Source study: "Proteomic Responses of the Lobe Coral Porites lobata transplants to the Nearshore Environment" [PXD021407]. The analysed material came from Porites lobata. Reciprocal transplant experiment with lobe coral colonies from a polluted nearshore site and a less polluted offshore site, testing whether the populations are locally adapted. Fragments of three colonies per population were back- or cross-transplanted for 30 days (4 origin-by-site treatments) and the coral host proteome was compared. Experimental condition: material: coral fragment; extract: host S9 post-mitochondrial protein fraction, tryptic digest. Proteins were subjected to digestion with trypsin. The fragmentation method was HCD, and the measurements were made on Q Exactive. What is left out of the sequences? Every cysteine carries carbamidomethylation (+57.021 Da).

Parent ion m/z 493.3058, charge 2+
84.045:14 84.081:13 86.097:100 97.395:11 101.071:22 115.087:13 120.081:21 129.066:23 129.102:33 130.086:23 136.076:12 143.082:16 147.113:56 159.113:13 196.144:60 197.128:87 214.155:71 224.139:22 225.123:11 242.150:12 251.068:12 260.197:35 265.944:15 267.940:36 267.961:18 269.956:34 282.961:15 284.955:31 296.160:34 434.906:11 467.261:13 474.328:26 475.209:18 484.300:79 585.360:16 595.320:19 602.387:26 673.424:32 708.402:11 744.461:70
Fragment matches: 147.113: y1 +K, 260.197: y2 +L, 474.328: y4 +TI, 602.387: y5 +Q, 673.424: y6 +A, 744.461: y7 +A, 242.150: b2 +QI, 129.102: y1-H2O, 130.086: y1-NH3, 585.360: y5-NH3, 224.139: b2-H2O, 225.123: b2-NH3, 296.160: b3-NH3, 595.320: b6-H2O, 708.402: b7-H2O, 101.071: a1, 214.155: a2, 484.300: p-H2O 2+, 115.087: internal AA-CO, 143.082: internal AA, 84.045: Imm-Q-NH3, 84.081: Imm-K-NH3, 86.097: Imm-L/I
Top hit: QIAAQTILK [99%]
Bonds covered: 6 of 8 | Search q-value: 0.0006 | From protein: Macro domain-containing protein (PLOB_00001435, A0ABN8Q2Z4) | Precursor neutral mass: 984.597 Da | Residues whose order the peaks leave open: Q1-I2, T6-I7